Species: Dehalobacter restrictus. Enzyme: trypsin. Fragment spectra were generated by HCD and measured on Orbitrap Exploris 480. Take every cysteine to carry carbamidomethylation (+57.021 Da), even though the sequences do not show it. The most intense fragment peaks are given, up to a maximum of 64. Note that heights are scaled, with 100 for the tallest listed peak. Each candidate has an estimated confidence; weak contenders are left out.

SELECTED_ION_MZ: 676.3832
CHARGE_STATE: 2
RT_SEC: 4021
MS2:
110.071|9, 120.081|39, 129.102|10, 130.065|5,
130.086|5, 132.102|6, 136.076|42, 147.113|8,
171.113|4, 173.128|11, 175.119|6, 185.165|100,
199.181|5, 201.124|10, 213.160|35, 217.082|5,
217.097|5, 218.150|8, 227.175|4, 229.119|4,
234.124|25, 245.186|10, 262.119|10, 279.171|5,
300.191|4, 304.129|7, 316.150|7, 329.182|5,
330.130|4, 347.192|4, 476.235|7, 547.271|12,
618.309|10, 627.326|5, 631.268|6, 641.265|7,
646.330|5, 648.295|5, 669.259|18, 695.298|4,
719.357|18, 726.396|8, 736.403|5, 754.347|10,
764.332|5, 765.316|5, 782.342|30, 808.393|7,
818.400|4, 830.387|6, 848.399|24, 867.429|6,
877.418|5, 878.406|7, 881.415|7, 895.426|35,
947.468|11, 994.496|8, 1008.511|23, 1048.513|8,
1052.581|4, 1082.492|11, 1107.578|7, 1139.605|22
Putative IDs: {"LVSGGTDNHLILI": "moderate, 70%", "LVSGGTDNHLLLL": "very weak, 30%"}
Observed mass: 1350.752 Da
Annotation, taking the likeliest candidate: 110.07 is immonium H | 132.10 is y(1) | 185.17 is a(2) | 213.16 is b(2) | 227.18 is y(2)-H2O | 245.19 is y(2) | 300.19 is b(3) | 881.42 is b(9) | 994.50 is b(10) | 1052.58 is y(10) | 1107.58 is b(11) | 1139.61 is y(11)